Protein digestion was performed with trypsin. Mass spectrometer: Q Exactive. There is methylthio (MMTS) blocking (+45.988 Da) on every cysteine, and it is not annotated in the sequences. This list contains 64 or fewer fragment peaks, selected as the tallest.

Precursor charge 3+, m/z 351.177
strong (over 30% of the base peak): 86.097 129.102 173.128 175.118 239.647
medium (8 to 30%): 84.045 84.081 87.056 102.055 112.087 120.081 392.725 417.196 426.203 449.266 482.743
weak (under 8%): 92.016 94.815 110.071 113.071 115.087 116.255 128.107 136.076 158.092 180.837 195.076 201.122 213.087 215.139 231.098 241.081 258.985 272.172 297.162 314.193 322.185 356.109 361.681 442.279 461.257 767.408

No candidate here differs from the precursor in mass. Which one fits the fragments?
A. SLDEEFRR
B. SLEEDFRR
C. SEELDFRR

B.

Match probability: 0.99
Fragment assignments: 175.118 [y1]; 239.647 [y3++]; 297.162 [y4++]; 361.681 [y5++]; 426.203 [y6++]; 482.743 [y7++]; 201.122 [b2]; 158.092 [y1-NH3]; 314.193 [y2-NH3]; 461.257 [y3-NH3]; 417.196 [y6-H2O++]; 173.128 [a2]; 84.045 [imm(E-H2O)]; 86.097 [imm(L/I)]; 102.055 [imm(E)]; 112.087 [imm(R-NH3)]; 120.081 [imm(F)]